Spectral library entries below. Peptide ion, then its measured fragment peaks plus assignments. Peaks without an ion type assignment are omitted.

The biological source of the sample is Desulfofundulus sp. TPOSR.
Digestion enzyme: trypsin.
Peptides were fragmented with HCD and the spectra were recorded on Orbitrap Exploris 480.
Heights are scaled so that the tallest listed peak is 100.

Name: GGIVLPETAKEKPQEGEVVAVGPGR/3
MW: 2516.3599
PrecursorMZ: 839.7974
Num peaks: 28
200.1404 11 a3
228.1349 61 b3
270.1830 4 int. GIV
299.2093 29 a4
327.2040 92 b4
386.2169 16 y4
399.1882 6 int. PETA
412.2931 31 a5
440.2865 25 b5
485.2816 6 y5
527.2849 8 int. PETAK
556.3232 10 y6
647.8448 10 y13++
655.3915 12 y7
754.4526 6 y8
776.4026 4 y15++
875.9731 6 y17++
876.4744 10 y17++ iso1
926.5159 13 y18++
940.5293 14 y10
991.0284 6 y19++
1030.5577 5 y20-H2O++
1039.5677 100 y20++
1069.5664 7 y11
1294.6833 40 y13
1422.7772 6 y14
1551.8318 6 y15
1552.8370 7 y15 iso1
Estimated confidence: 0.99

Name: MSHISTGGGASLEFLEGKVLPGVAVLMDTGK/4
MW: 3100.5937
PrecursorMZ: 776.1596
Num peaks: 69
102.0558 9 immonium E
104.0534 8 immonium M
110.0722 8 immonium H
120.0813 31 immonium F
129.1030 32 y1-H2O
143.1191 15 int. VA-CO
155.0821 22 int. PG
171.1144 13 int. VA
173.1301 8 int. IS-CO
186.1246 19 y2-H2O
201.1250 10 int. IS
204.1365 8 y2
243.1369 11 int. LE
254.1508 24 int. PGV
261.1619 7 int. FL
305.1834 28 y3
315.1678 8 int. EGK
325.1884 19 int. PGVA
356.1378 27 b3
390.2057 7 int. LEF
398.2789 10 int. GKVL
414.2383 7 int. EGKV
420.2119 24 y4
424.2590 10 int. PGVAV
450.2077 9 b10++
469.2239 23 b4
484.7165 19 b11-H2O++
493.7271 10 b11++
541.2599 7 b12-H2O++
544.2979 50 y11++
551.2512 67 y5
556.2589 6 b5
614.7873 19 b13++
639.2993 7 b6-H2O
664.3359 100 y6
679.3169 7 b14-H2O++
688.3346 8 b14++
742.9346 9 y15++
743.4360 11 y15++ iso1
763.4052 60 y7
807.4526 14 y16++
828.3660 17 b9
834.4432 66 y8
863.9893 8 y17++
899.4141 30 b10
901.9525 10 b18++
933.5123 11 y9
937.5312 23 y18++
942.4792 10 b19-H2O++
951.4767 48 b19++
968.4290 25 b11-H2O
986.4352 24 b11
990.5352 23 y10
993.5382 6 y19-NH3++
1002.0425 17 y19++
1008.0210 44 b20++
1081.5323 8 b12-H2O
1085.0631 28 b22++
1087.5890 88 y11
1099.5380 14 b12
1134.5804 9 b23++
1170.1174 11 b24++
1170.6163 21 b24++ iso1
1200.6843 18 y12
1228.5612 31 b13
1299.7372 11 y13
1375.6572 7 b14
1488.7329 11 b15
1617.7878 10 b16
Estimated confidence: 0.99

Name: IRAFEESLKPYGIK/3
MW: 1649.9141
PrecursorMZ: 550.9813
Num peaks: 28
102.0550 13 immonium E
120.0810 10 immonium F
129.1027 100 y1-H2O
130.0867 29 y1-NH3
136.0763 46 immonium Y
147.1133 36 y1
317.2200 5 y3
318.1456 14 int. PYG
353.2226 5 y6++
431.2302 9 int. PYGI
453.2784 6 y8++
480.2841 5 y4
488.3008 7 b4
517.7985 6 y9++
544.9753 12 parent-H2O+++
545.3104 13 parent-NH3+++
577.3357 54 y5
617.3478 22 b5
696.3692 10 b12++
744.4089 9 b13-NH3++
746.3941 30 b6
752.9132 7 b13++
805.4202 6 a7
833.4175 24 b7
918.5061 20 a8
928.4977 7 b8-H2O
946.5024 36 b8
1074.5947 13 b9
Estimated confidence: 0.99